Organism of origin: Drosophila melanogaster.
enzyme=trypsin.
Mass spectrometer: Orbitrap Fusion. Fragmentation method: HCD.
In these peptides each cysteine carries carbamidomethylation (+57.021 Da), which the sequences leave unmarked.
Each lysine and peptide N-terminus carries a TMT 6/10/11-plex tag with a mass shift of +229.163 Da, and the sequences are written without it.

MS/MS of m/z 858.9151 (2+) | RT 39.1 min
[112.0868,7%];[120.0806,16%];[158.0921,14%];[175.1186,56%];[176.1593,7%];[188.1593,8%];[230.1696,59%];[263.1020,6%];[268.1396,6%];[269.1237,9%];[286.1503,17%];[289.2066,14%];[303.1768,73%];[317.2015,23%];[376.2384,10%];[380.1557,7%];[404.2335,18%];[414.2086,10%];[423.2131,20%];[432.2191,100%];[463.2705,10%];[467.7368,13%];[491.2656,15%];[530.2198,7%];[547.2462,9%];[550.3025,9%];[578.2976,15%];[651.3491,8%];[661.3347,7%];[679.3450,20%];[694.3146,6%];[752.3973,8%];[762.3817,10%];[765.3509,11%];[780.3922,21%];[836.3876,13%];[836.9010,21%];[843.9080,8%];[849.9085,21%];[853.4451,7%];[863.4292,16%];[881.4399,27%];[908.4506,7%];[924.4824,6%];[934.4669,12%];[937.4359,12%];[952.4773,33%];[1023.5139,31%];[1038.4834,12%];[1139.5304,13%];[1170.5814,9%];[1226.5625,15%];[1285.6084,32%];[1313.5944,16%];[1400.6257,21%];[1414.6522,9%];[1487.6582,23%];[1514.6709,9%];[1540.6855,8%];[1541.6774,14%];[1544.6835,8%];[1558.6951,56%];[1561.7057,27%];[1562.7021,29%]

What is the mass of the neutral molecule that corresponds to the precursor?
The calculation (m/z − 1.00728) × 2 returns 1715.816 Da.

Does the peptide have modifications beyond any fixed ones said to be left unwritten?
No modification to report.

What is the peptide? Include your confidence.
SSSSTTTAAFDEQR
Confidence: 99%

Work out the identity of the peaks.
immonium R-NH3	112.0868
immonium F	120.0806
y1-NH3	158.0921
y1	175.1186
intact tag	230.1696
internal FD	263.1020
y2-NH3	286.1503
a1	289.2066
y2	303.1768
b1	317.2015
a2	376.2384
b2	404.2335
y3-H2O	414.2086
y3	432.2191
a3	463.2705
b3	491.2656
y4-NH3	530.2198
y4	547.2462
a4	550.3025
b4	578.2976
a5	651.3491
b5-H2O	661.3347
b5	679.3450
y5	694.3146
a6	752.3973
b6-H2O	762.3817
y6	765.3509
b6	780.3922
y7	836.3876
parent-H2O^2	849.9085
a7	853.4451
b7-H2O	863.4292
b7	881.4399
a8	924.4824
b8-H2O	934.4669
y8	937.4359
b8	952.4773
b9	1023.5139
y9	1038.4834
y10	1139.5304
b10	1170.5814
y11	1226.5625
b11	1285.6084
y12	1313.5944
y13	1400.6257
b12	1414.6522

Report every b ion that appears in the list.
b1, b2, b3, b4, b5, b6, b7, b8, b9, b10, b11 and b12.